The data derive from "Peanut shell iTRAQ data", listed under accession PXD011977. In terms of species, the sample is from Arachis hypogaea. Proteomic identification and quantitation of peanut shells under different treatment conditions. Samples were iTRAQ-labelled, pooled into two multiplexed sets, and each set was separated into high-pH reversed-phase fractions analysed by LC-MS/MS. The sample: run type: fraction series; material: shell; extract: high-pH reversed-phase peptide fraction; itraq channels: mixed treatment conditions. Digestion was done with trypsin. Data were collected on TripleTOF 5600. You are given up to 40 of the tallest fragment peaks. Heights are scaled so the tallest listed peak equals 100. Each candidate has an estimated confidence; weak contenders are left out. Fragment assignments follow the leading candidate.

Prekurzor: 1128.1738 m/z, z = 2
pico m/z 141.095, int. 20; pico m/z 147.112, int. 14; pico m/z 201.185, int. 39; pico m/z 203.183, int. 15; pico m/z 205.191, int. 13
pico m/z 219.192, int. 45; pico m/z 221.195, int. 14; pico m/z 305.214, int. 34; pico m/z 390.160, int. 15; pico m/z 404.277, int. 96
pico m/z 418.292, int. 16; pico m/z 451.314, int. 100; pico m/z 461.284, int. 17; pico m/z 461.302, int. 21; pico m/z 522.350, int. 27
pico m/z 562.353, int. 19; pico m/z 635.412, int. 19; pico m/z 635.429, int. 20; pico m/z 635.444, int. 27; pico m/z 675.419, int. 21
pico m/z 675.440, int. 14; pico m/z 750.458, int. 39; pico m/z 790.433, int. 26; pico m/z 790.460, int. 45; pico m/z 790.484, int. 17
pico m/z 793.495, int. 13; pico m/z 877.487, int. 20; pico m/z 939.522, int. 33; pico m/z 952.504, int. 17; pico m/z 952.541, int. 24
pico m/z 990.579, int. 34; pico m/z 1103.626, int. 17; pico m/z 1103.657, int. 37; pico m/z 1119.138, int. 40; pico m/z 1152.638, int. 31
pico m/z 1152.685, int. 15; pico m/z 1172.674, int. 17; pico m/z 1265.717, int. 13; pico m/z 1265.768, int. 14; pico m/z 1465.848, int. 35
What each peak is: [(451.31, "y1+ +K(itraq8)"), (522.35, "y2+ +A"), (635.44, "y3+ +L"), (750.46, "y4+ +D"), (952.54, "y6+ +SD"), (1152.64, "y8+ +SL"), (1265.72, "y9+ +L"), (1465.85, "y11+ +SL"), (404.28, "b1+ +(itraq8)-V"), (461.30, "b2+ +G"), (562.35, "b3+ +T"), (675.44, "b4+ +L"), (790.46, "b5+ +D"), (877.49, "b6+ +S"), (990.58, "b7+ +L"), (1103.66, "b8+ +L"), (1172.67, "b9-H2O+"), (1119.14, "precursor-H2O++"), (305.21, "whole tag")]
Interpretation: (itraq8)-VGTLDSLLSLSDDLAK(itraq8)
Est. probability: 0.99
Not ruled out: none found
Molecular formula: C85[13C]14H171N23[15N]2O33 | Theoretical neutral mass: 2254.2882 Da | Mass error: +19.9 ppm | Matched intensity: 62% | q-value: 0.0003